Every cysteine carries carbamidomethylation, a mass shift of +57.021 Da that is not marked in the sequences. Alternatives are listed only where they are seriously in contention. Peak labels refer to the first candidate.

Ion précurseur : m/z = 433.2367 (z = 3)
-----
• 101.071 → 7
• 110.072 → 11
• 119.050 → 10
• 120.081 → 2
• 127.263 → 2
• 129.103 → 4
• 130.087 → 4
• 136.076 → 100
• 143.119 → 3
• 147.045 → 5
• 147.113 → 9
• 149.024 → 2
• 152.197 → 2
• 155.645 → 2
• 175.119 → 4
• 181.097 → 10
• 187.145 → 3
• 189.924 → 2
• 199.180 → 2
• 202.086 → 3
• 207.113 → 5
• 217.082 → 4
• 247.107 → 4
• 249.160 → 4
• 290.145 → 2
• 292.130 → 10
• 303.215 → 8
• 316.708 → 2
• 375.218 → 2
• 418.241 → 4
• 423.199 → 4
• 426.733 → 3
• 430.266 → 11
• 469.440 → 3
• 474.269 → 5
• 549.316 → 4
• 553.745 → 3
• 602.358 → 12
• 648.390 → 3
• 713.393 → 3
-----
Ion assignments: 101.071 -> imm Q, 129.103 -> y1-H2O, 130.087 -> y1-NH3, 136.076 -> imm Y, 147.113 -> y1, 292.130 -> b2, 303.215 -> y2, 418.241 -> y3, 602.358 -> y5, 713.393 -> y6-NH3
Best candidate: YQYLQAIDRK
Confidence: favoured
Also possible: YQYIQAIDRK (outside chance)
Measured neutral mass: 1296.688 Da

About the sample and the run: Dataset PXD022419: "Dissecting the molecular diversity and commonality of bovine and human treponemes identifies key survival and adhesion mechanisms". Recorded for this sample: material: cell pellet. The proteins were cleaved with trypsin. Measured on Q Exactive.